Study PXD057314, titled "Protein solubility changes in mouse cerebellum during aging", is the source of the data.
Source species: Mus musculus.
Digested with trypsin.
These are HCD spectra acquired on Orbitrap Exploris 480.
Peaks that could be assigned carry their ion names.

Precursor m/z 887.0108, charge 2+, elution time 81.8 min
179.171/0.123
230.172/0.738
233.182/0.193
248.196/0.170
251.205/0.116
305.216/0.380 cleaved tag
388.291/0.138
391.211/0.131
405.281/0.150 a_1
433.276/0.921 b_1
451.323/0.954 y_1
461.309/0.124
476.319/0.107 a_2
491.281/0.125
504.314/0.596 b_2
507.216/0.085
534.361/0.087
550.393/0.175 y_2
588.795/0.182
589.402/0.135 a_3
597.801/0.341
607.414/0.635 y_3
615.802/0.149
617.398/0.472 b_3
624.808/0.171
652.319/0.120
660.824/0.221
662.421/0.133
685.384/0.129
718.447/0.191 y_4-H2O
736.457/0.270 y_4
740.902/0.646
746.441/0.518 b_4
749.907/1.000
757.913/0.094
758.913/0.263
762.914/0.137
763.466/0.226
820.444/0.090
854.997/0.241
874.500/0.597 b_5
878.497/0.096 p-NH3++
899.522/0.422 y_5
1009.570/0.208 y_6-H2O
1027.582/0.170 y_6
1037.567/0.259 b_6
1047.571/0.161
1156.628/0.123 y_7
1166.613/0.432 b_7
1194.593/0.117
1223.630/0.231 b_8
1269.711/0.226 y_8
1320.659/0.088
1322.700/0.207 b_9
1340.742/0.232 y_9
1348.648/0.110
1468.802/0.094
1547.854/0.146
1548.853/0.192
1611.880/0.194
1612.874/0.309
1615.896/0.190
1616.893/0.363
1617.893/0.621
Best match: [TMTpro]-QALEQYEGVK[TMTpro] - 99%
PTMs: a TMTpro tag on the N-terminus and a TMTpro tag on K10
Mass error: +5.9 ppm
Explained intensity: 50%
Backbone bonds with an ion: 9 of 9
Protein match: Switch-associated protein 70 (Swap70, Q6A028)
Position in protein: 512-521
Order taken from the database: none